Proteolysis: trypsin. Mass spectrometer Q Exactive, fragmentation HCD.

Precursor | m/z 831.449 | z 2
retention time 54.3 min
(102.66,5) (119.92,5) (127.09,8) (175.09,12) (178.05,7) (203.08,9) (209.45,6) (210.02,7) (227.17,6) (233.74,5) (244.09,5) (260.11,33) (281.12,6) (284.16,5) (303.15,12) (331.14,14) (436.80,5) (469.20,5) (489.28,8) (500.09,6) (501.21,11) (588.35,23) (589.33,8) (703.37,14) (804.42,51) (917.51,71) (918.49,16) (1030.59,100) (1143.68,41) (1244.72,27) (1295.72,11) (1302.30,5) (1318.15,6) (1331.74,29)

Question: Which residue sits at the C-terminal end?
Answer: R, arginine.

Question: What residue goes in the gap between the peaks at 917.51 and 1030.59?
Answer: Gap 113.08: leucine or isoleucine (L/I), residue mass 113.08.

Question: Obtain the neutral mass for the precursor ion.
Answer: 1660.883 Da, i.e. (m/z − 1.00728) × 2.

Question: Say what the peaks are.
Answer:
mz,ion
175.09,a2
203.08,b2
260.11,b3
303.15,a4
331.14,b4
489.28,y4
501.21,b6-H2O
588.35,y5
703.37,y6
804.42,y7
917.51,y8
1030.59,y9
1143.68,y10
1244.72,y11

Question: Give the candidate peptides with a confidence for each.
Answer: AMGASTILITDVVQSR
Confidence: 99%

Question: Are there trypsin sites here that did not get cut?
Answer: The peptide contains none.

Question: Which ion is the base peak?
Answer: m/z 1030.59 is due to y9, that is, the last 9 residues (LITDVVQSR), charge 1+.

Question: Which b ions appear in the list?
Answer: b2, b3 and b4.